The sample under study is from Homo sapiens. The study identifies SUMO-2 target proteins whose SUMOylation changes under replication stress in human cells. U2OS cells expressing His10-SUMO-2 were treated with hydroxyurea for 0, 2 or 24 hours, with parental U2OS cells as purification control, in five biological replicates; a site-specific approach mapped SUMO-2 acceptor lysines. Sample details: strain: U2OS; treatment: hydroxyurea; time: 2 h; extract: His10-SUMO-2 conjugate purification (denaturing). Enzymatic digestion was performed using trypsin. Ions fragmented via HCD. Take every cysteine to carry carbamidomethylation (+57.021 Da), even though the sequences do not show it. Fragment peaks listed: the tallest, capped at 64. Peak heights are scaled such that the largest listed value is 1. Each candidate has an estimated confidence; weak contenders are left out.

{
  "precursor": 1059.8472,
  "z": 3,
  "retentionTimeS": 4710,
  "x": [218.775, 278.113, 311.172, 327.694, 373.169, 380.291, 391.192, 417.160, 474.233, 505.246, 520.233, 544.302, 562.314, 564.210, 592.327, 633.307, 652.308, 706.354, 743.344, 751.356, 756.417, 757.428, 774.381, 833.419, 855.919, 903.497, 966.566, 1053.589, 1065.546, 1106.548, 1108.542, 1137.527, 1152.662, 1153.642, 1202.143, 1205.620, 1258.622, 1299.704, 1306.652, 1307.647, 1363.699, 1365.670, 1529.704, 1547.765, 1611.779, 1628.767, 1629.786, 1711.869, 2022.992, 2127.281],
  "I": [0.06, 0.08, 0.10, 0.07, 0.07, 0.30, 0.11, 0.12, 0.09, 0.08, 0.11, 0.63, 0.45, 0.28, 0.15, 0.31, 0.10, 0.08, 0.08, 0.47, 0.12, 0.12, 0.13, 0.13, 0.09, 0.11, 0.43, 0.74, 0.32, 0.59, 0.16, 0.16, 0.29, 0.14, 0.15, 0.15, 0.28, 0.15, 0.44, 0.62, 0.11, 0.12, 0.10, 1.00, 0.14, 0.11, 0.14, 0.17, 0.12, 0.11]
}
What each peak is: 520.23 y4, 633.31 y5, 833.42 y7, 1106.55 y9, 1205.62 y10, 1306.65 y11, 1363.70 y12, 1547.77 y14, 774.38 y14++, 855.92 y15++, 1258.62 y22++, 373.17 y3-H2O, 592.33 internal PPLFH, 1307.65 y11 iso1
Match: CKFEPPLFHPN[+0.9840]VYPSGTVCLSILEEDK
Posterior probability: 0.75
Other possibilities: CKFEPPLFHPNVYPSGTVCLSILEEDK as its M+1 isotope (prob. 0.15)
The 1 Da shift has two readings: isotope or deamidation.
Source protein: SUMO-conjugating enzyme UBC9 (UBE2I, P63279)
Protein positions: 75-101